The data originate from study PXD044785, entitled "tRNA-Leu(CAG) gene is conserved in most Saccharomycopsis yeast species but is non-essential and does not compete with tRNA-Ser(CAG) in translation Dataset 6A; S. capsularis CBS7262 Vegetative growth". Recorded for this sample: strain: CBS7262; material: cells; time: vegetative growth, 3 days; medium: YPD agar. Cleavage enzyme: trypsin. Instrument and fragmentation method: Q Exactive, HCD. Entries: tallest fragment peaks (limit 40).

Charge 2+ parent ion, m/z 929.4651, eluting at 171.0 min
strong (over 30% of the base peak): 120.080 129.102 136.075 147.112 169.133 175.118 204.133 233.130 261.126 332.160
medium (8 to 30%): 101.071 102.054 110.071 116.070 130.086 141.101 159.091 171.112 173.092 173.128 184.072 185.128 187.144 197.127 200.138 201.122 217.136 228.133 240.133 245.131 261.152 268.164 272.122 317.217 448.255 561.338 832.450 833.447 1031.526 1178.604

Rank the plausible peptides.
* M(+15.99)LASNFFAQAEALMLGK: 99%

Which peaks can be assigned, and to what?
147.11 y1+, 204.13 y2+, 317.22 y3+, 448.26 y4+, 561.34 y5+, 832.45 y8+, 1178.60 y11+, 261.13 b2+, 332.16 b3+, 129.10 y1-H2O+, 130.09 y1-NH3+, 197.13 b2-CH4SO+, 268.16 b3-CH4SO+, 233.13 a2+, 171.11 int(LG), 185.13 int(LA), 217.14 int(LM-CO), 245.13 int(LM), 272.12 int(AEA), 101.07 immonium Q, 102.05 immonium E, 120.08 immonium F, 833.45 y8+ isotope